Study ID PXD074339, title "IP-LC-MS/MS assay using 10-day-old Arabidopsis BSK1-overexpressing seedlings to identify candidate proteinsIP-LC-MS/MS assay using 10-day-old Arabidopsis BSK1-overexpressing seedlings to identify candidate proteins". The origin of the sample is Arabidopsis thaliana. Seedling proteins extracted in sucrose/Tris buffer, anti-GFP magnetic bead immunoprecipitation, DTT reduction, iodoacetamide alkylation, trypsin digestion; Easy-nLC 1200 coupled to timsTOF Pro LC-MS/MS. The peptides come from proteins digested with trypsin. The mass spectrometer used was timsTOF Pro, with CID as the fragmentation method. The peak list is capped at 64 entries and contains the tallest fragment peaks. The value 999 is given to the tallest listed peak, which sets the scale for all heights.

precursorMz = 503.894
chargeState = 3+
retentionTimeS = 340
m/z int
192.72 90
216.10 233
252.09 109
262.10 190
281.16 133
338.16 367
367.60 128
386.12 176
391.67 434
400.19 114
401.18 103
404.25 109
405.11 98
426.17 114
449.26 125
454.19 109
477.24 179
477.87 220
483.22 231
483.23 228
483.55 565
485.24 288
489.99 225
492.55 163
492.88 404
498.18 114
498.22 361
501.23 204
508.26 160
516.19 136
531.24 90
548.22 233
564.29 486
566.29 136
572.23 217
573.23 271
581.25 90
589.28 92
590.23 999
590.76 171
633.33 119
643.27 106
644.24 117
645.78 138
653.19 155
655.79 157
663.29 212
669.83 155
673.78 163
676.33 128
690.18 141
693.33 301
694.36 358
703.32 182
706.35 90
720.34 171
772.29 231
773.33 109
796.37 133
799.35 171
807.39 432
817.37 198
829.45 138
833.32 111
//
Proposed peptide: K(cam)C(cam)EDINEC(cam)KEK
Estimated confidence: 35%
Competing matches: (cam)-KC(cam)EDINEC(cam)KEK (10%); KC(cam)ED(cam)INEC(cam)KEK (10%); KC(cam)E(cam)DINEC(cam)KEK (10%); other (35%)
Neutral mass: 1508.660 Da
Identified fragments for the leading candidate: 404.25 (y3); 564.29 (y4); 693.33 (y5); 590.23 (b4); 703.32 (b5); 572.23 (b4-H2O); 799.35 (b6-H2O); 673.78 (b10-NH3^2+)